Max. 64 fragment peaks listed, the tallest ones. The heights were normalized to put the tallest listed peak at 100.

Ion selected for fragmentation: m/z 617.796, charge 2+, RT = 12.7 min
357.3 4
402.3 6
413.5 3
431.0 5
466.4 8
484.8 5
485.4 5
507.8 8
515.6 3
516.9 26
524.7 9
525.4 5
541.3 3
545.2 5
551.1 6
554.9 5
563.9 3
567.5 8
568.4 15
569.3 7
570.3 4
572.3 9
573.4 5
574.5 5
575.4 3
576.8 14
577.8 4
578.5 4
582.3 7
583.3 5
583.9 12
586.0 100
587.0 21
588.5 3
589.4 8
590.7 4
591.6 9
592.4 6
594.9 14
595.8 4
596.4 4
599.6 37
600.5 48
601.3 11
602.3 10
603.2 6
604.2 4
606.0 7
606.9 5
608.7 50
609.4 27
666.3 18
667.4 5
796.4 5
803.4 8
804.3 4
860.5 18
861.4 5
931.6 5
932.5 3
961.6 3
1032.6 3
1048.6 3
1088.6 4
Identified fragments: 609.4 -> y5, 666.3 -> y6 +G, 803.4 -> y7 +H, 402.3 -> y7^2, 860.5 -> y8 +G, 931.6 -> y9 +A, 1032.6 -> y10 +T, 516.9 -> y10^2, 569.3 -> b6, 507.8 -> y10-H2O^2, 541.3 -> a6, 608.7 -> parent-H2O^2, 667.4 -> y6 M+1, 804.3 -> y7 M+1, 861.4 -> y8 M+1, 932.5 -> y9 M+1
Top candidate: TTTAGHGSM(+15.99)SLR
How sure: confident
Molecular formula: C48H83N17O19S; Theoretical neutral mass: 1233.5772 Da; Backbone bonds with an ion: 6 of 11; Precursor neutral mass: 1233.577 Da

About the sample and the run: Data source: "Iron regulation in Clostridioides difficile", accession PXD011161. The sample under study is from Clostridioides difficile 050-P50-2011. Protease for the digest: trypsin. Tandem mass spectra were obtained on LTQ Orbitrap Elite by means of CID fragmentation. The fragment scans are low resolution (about ±0.5 m/z).